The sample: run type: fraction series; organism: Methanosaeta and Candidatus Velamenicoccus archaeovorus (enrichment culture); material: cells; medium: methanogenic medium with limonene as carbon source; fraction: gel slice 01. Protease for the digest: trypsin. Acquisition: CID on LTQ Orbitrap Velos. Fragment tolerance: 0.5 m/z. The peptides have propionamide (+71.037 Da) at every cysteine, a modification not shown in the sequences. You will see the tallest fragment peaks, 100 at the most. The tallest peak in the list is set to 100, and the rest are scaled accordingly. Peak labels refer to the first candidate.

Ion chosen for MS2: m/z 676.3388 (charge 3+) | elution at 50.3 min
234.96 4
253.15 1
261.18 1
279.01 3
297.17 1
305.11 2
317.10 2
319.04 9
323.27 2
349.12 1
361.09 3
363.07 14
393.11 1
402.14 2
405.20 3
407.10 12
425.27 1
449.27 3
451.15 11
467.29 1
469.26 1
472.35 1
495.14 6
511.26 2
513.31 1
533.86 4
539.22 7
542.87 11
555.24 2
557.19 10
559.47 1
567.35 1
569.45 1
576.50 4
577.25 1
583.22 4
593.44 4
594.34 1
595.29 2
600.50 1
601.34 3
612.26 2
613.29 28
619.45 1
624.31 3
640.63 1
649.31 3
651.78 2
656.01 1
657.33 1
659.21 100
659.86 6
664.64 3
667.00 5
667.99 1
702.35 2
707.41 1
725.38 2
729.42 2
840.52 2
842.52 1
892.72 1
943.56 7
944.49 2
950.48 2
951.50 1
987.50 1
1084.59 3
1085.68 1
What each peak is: [(363.07, "y7^2"), (542.87, "y10^2"), (943.56, "b9"), (533.86, "y10-H2O^2"), (593.44, "y11^2"), (624.31, "y6"), (1084.59, "y10"), (729.42, "b7"), (651.78, "b12^2"), (840.52, "y8"), (944.49, "b9 isotope"), (1085.68, "y10 isotope")]
Ranking:
1) IKAADTEITPFDTGSFASR (prob. 99%)
Chemical formula: C89H139N23O31
Calculated monoisotopic mass: 2026.0007 Da
Mass error: -3.0 ppm
Bond coverage: 6 of 18
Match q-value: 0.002
Stretches of unproven order: I1-E7, P10-F11, G14-R19